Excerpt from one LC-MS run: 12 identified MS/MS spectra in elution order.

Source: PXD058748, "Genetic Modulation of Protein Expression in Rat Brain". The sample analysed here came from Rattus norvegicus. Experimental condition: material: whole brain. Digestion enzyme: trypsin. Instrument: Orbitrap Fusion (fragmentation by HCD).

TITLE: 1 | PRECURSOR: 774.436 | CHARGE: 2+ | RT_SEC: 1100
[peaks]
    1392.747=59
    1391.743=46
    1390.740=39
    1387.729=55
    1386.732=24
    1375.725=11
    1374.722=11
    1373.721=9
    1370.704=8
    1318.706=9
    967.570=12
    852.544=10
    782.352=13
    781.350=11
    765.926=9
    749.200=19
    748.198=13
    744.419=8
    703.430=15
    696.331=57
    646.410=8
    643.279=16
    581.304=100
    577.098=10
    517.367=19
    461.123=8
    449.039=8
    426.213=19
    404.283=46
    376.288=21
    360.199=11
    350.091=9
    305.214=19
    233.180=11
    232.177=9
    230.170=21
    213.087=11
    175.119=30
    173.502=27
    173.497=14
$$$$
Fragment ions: 175.119 y1 | 305.214 cleaved tag | 581.304 y5 | 696.331 y6 | 765.926 precursor-NH3²⁺ | 852.544 b2 | 967.570 b3
Possible peptides:
1) [TMTpro]-K[TMTpro]DDSVGYR, probability 0.85
2) another sequence or form, probability 0.15
Share of listed intensity explained: 28%
Neutral mass: 1546.857 Da

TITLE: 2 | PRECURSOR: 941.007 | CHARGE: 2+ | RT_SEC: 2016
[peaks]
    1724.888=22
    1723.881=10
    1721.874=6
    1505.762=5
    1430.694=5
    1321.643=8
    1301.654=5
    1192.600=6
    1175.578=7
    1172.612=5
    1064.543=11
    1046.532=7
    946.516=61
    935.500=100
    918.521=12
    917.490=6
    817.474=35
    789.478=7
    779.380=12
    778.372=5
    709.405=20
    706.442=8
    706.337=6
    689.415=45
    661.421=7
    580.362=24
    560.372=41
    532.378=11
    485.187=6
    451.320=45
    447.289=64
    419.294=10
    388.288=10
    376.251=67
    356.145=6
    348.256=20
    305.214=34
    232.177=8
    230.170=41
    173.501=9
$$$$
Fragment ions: 305.214 cleaved tag | 348.256 a1 | 356.145 int EPE | 376.251 b1 | 419.294 a2 | 447.289 b2 | 451.320 y1 | 485.187 int EPEE | 532.378 a3 | 560.372 b3 | 580.362 y2 | 661.421 a4 | 689.415 b4 | 709.405 y3 | 789.478 a5 | 817.474 b5 | 917.490 y5-H2O | 918.521 a6 | 935.500 y5 | 946.516 b6 | 1046.532 y6-H2O | 1064.543 y6 | 1172.612 b8 | 1175.578 y7-NH3 | 1192.600 y7 | 1301.654 b9 | 1321.643 y8 | 1430.694 b10 | 1505.762 y10
Possible peptides:
1) [TMTpro]-AALEQEPEEEK[TMTpro], probability 0.99
Share of listed intensity explained: 83%
Neutral mass: 1879.999 Da

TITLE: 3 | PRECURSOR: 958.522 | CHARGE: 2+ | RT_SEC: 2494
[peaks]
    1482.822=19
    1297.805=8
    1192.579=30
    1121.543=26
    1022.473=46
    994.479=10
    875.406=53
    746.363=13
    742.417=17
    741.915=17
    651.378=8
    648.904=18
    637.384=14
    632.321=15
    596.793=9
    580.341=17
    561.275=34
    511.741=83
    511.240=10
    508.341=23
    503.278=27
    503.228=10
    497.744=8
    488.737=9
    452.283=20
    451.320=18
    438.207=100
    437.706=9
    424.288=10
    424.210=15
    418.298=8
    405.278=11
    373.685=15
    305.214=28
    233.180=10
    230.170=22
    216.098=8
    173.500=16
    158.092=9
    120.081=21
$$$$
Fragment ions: 120.081 immonium F | 305.214 cleaved tag | 424.288 a1 | 451.320 y1 | 452.283 b1 | 508.341 y2 | 580.341 b2 | 637.384 y3 | 651.378 b3
Possible peptides:
1) [TMTpro]-FQASQGENLEGK[TMTpro], probability 0.99
Share of listed intensity explained: 19%
Neutral mass: 1915.029 Da

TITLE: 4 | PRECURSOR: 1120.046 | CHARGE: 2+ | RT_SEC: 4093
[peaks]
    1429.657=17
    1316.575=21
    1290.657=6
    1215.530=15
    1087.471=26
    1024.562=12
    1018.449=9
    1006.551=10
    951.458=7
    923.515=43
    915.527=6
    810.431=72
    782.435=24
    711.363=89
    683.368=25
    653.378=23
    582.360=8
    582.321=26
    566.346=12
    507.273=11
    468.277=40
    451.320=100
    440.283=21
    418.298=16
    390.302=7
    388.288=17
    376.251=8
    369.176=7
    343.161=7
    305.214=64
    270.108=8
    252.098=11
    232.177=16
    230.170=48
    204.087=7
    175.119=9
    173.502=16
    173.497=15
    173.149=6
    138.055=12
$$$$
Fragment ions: 305.214 cleaved tag | 451.320 y1 | 507.273 b2 | 582.360 y2 | 915.527 y5 | 951.458 b6
Possible peptides:
1) [TMTpro]-SDDTLDEEDSFVMK[TMTpro], probability 0.90
Share of listed intensity explained: 22%
Neutral mass: 2238.077 Da

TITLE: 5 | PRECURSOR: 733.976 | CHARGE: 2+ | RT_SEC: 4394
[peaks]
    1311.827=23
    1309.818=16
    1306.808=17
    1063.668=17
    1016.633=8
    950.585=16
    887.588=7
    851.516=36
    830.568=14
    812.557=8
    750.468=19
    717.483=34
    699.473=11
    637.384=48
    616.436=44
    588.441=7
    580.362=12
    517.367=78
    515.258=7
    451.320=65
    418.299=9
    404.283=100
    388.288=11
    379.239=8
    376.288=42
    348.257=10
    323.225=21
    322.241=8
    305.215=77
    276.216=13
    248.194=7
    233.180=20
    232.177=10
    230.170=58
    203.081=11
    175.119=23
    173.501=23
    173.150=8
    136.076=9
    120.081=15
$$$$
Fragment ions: 305.215 cleaved tag | 376.288 a1 | 404.283 b1 | 451.320 y1 | 517.367 b2 | 580.362 y2 | 637.384 y3 | 699.473 b4-H2O | 717.483 b4 | 750.468 y4 | 812.557 b5-H2O | 830.568 b5 | 887.588 b6 | 950.585 y6 | 1016.633 b7 | 1063.668 y7
Possible peptides:
1) [TMTpro]-VLLSLGEK[TMTpro], probability 0.99
Share of listed intensity explained: 58%
Neutral mass: 1465.937 Da

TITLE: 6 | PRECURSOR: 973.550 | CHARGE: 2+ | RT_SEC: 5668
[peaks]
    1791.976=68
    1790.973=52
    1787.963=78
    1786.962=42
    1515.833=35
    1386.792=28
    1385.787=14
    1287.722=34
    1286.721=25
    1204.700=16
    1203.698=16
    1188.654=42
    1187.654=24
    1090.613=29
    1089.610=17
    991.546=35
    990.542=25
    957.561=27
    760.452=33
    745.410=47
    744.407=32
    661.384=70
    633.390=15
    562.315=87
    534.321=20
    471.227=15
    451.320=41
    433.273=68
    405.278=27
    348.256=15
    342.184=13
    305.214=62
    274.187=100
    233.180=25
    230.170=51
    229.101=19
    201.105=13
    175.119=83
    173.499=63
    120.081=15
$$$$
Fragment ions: 175.119 y1 | 274.187 y2 | 305.214 cleaved tag | 342.184 int IPM | 405.278 a1 | 433.273 b1 | 471.227 int PMLE | 534.321 a2 | 562.315 b2 | 633.390 a3 | 661.384 b3 | 744.407 y6 | 760.452 b4 | 990.542 b6 | 1089.610 b7
Possible peptides:
1) [TMTpro]-QEVVTEVIPMLEVR, probability 0.99
Share of listed intensity explained: 44%
Neutral mass: 1945.085 Da

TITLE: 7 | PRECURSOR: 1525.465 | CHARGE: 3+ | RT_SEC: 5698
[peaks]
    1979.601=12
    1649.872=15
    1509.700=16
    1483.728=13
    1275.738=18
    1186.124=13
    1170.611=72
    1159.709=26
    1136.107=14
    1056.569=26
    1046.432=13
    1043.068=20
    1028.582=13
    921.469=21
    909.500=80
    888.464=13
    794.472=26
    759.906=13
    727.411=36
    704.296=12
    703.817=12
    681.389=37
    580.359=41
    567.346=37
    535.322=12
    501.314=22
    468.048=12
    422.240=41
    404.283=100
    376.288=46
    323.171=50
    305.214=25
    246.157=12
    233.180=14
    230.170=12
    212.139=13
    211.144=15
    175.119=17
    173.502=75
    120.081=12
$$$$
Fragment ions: 120.081 immonium F | 175.119 y1 | 211.144 int PL | 246.157 y2 | 305.214 cleaved tag | 323.171 int PPQ | 376.288 a1 | 404.283 b1 | 422.240 int PPQV | 501.314 y5 | 535.322 int PPQVL | 567.346 b2 | 580.359 y8²⁺ | 681.389 b3 | 727.411 y7 | 759.906 y11²⁺ | 794.472 b4 | 909.500 b5 | 1056.569 b6 | 1159.709 y8 | 1170.611 b7 | 1186.124 y19²⁺
Possible peptides:
1) [TMTpro]-VYNLDFNPPQVLGVDDITGEPLVQQEDDK[TMTpro]PEALAAR, probability 0.90
Share of listed intensity explained: 70%
Neutral mass: 4573.373 Da

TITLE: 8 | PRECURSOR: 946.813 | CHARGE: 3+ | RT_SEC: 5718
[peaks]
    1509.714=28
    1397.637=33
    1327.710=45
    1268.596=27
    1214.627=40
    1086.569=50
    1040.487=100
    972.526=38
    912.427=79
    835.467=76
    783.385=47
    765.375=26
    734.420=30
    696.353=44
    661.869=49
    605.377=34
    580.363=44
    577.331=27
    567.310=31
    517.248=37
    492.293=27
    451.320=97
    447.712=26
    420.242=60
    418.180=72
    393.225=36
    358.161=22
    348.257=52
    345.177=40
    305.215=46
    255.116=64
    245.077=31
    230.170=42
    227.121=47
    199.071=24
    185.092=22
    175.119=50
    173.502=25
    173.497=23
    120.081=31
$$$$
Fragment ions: 120.081 immonium F | 175.119 y1 | 305.215 cleaved tag | 358.161 int LDE | 393.225 y3 | 420.242 b1 | 492.293 y4 | 605.377 y5 | 734.420 y6 | 835.467 y7 | 972.526 y8
Possible peptides:
1) [TMTpro]-DM[Oxidation]TSEQLDEILRDHTEIVFAR, probability 0.90
Share of listed intensity explained: 26%
Neutral mass: 2837.417 Da

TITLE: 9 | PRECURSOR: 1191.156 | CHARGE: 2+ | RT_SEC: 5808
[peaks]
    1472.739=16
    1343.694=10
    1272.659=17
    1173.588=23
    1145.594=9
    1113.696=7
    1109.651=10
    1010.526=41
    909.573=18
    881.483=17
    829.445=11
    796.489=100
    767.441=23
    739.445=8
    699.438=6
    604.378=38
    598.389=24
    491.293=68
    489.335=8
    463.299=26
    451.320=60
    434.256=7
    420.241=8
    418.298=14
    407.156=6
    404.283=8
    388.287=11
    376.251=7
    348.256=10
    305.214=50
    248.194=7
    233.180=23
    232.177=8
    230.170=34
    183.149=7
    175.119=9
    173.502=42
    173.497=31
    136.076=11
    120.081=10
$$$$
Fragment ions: 120.081 immonium F | 136.076 immonium Y | 305.214 cleaved tag | 407.156 int YNE | 451.320 y1 | 463.299 a1 | 491.293 b1 | 598.389 y2 | 604.378 b2 | 699.438 y3 | 739.445 a3 | 767.441 b3 | 796.489 y4 | 881.483 b4 | 909.573 y5 | 1010.526 b5 | 1109.651 y7 | 1145.594 a6 | 1173.588 b6 | 1272.659 b7 | 1343.694 b8 | 1472.739 b9
Possible peptides:
1) [TMTpro]-WLYNEYVAELPTFK[TMTpro], probability 0.99
Share of listed intensity explained: 70%
Neutral mass: 2380.297 Da

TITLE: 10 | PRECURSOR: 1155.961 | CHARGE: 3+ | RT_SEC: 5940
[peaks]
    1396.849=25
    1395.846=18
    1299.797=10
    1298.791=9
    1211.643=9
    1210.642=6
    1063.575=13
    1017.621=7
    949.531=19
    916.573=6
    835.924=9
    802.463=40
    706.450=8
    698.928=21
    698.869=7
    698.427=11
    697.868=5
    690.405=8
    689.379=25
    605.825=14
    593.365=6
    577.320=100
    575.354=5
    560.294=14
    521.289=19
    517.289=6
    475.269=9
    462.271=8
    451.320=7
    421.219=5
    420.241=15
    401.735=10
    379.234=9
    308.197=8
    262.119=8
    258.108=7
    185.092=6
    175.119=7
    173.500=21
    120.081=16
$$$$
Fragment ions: 120.081 immonium F | 175.119 y1 | 258.108 int QE | 262.119 int FN | 308.197 int PPL | 379.234 int PPLA | 420.241 b1 | 521.289 b2 | 560.294 y5-NH3 | 577.320 y5 | 593.365 int PPLATI | 689.379 b4 | 690.405 y6 | 698.427 y13²⁺ | 802.463 b5 | 916.573 y8 | 949.531 b6 | 1017.621 y9 | 1063.575 b7 | 1210.642 b8 | 1211.643 b8 13C | 1298.791 y12 | 1299.797 y12 13C | 1395.846 y13 | 1396.849 y13 13C
Possible peptides:
1) [TMTpro]-DTPALFNFTTQELSSNPPLATILIPPHAR, probability 0.99
Share of listed intensity explained: 75%
Neutral mass: 3464.861 Da

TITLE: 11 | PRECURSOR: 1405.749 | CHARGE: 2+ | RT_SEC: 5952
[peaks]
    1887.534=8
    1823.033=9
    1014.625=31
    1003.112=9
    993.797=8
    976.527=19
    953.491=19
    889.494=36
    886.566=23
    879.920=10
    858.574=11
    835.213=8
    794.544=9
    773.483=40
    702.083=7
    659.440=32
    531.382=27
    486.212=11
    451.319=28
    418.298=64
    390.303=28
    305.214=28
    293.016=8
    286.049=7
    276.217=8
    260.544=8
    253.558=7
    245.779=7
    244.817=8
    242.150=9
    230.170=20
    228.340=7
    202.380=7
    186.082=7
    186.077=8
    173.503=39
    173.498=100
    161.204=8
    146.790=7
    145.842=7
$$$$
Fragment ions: 305.214 cleaved tag | 390.303 a1 | 418.298 b1 | 451.319 y1 | 531.382 b2 | 659.440 b3 | 773.483 b4 | 858.574 a5 | 886.566 b5 | 889.494 y5-CH4SO | 953.491 y5 | 976.527 y6-CH4SO | 1014.625 b6
Possible peptides:
1) [TMTpro]-ILQNIQVFDFTFSPEEM[Oxidation]K[TMTpro], probability 0.90
Share of listed intensity explained: 52%
Neutral mass: 2809.483 Da

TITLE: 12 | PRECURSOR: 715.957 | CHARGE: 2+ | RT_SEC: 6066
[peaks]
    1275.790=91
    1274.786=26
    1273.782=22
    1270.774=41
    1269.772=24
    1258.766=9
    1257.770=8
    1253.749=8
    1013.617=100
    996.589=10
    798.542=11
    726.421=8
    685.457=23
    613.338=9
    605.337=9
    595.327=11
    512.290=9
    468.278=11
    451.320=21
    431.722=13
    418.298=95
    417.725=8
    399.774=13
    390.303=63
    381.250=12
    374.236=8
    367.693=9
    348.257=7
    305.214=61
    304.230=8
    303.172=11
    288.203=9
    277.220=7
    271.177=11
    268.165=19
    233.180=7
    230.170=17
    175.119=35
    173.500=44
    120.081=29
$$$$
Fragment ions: 175.119 y1 | 268.165 int PGL | 271.177 y2-NH3 | 288.203 y2 | 305.214 cleaved tag | 381.250 int PGLL | 390.303 a1 | 418.298 b1 | 512.290 int PGLLM | 613.338 int PGLLMT | 685.457 b4 | 798.542 b5 | 996.589 y9-NH3 | 1013.617 y9
Possible peptides:
1) [TMTpro]-LPGLLMTIIR, probability 0.99
Share of listed intensity explained: 50%
Neutral mass: 1429.899 Da